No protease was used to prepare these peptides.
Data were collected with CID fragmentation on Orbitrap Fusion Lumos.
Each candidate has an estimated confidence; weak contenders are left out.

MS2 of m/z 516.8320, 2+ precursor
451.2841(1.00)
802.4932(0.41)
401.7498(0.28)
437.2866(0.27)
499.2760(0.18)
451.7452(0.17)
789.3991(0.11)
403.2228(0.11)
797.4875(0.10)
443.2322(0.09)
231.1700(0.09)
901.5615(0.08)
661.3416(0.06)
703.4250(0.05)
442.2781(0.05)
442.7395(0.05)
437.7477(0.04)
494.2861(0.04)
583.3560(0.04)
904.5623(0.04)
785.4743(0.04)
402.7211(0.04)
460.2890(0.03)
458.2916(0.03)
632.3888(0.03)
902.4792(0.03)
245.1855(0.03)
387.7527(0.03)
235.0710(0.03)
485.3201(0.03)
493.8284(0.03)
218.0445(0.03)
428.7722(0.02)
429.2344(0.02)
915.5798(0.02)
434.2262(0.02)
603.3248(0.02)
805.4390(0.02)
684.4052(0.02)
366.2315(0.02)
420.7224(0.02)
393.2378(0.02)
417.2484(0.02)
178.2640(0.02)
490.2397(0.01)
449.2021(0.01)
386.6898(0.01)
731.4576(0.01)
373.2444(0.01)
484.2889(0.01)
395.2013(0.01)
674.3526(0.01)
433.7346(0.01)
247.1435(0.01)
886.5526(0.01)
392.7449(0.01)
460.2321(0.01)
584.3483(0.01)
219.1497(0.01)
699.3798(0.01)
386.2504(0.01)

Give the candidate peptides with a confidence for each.
* KTRVFAVVI, 99%

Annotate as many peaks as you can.
internal VF-CO at 219.1497; y2 at 231.1700; internal VF at 247.1435; b3 at 386.2504; b7-H2O++ at 392.7449; b7-NH3++ at 393.2378; b7++ at 401.7498; internal VFAV at 417.2484; b8-H2O++ at 442.2781; b8++ at 451.2841; b4 at 485.3201; b5 at 632.3888; b6 at 703.4250; b7-NH3 at 785.4743; b7 at 802.4932; y8-H2O at 886.5526; b8 at 901.5615; y8 at 904.5623

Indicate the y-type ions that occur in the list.
y2 and y8.

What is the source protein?
Collagen alpha-2(VI) chain (COL6A2, P12110), residues 722 to 730.

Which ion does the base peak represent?
The ion at m/z 451.2841 is b8++, corresponding to the first 8 residues (KTRVFAVV), charge 2+.

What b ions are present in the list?
b3, b4, b5, b6, b7 and b8.